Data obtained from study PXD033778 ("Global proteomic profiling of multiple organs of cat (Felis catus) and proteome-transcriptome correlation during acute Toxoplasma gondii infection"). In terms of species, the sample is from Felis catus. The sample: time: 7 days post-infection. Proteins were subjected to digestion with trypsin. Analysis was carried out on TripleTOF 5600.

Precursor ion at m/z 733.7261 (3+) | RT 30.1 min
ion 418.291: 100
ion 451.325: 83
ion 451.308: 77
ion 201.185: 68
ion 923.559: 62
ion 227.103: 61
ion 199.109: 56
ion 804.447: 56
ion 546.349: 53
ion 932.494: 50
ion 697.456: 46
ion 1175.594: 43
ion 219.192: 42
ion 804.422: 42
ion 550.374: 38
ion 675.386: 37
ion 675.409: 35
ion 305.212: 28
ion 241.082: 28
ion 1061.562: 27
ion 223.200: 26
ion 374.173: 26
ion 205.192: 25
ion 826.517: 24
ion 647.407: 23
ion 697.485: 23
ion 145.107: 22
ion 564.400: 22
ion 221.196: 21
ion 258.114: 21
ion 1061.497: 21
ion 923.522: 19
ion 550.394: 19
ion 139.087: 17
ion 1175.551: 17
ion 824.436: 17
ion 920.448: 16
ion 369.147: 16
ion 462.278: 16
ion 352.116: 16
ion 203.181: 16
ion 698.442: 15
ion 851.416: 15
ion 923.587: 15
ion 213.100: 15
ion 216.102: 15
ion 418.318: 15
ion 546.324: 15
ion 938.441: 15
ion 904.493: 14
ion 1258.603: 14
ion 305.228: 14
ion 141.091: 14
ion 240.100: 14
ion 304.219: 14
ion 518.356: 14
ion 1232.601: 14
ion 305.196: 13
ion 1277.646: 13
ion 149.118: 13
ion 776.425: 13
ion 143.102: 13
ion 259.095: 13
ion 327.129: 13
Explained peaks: [(374.173, "PEF internal"), (418.291, "b1"), (451.325, "y1"), (462.278, "y5(2+)"), (518.356, "a2"), (546.349, "b2"), (550.394, "y2"), (647.407, "a3"), (675.409, "b3"), (697.456, "y3"), (804.447, "b4"), (826.517, "y4"), (923.559, "y5"), (932.494, "b5"), (1061.562, "b6"), (1175.594, "b7"), (1258.603, "b8-H2O")]
Putative peptide: (+304.21)-LQEEQENTPEFVK(+304.21), near certain, 99%
Modifications: an iTRAQ 8-plex tag on the N-terminus and an iTRAQ 8-plex tag on K13; Mass error: -5.3 ppm; Matched intensity: 39%; Bonds covered: 12 of 12; From protein: Family with sequence similarity 107 member B (FAM107B, A0ABI7XW50); Protein's organism: Felis catus; Precursor neutral mass: 2198.156 Da; Order not fixed by the main ion series: none